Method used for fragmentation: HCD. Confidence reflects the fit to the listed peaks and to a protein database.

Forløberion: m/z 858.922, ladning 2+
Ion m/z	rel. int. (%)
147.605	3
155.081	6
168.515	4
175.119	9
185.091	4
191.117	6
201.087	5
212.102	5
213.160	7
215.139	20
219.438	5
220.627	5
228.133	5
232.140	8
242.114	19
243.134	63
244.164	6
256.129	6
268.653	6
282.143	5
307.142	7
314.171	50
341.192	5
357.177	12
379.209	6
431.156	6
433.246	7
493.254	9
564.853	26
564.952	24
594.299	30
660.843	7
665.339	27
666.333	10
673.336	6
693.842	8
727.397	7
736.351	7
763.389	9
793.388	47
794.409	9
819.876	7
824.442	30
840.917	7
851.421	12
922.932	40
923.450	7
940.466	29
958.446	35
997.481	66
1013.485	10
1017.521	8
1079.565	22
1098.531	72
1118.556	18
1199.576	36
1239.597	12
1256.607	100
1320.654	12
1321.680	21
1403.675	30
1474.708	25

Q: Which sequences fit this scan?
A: LEAFGTTGFQATNFGR
Confidence: high, 99%
Not ruled out: none

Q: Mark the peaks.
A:
m/z 175.12: y1
m/z 201.09: internal EA
m/z 215.14: a2
m/z 232.14: y2
m/z 243.13: b2
m/z 314.17: b3
m/z 379.21: y3
m/z 493.25: y4
m/z 594.30: y5
m/z 665.34: y6
m/z 793.39: y7
m/z 923.45: y8-NH3
m/z 940.47: y8
m/z 997.48: y9
m/z 1098.53: y10
m/z 1199.58: y11
m/z 1256.61: y12
m/z 1403.68: y13
m/z 1474.71: y14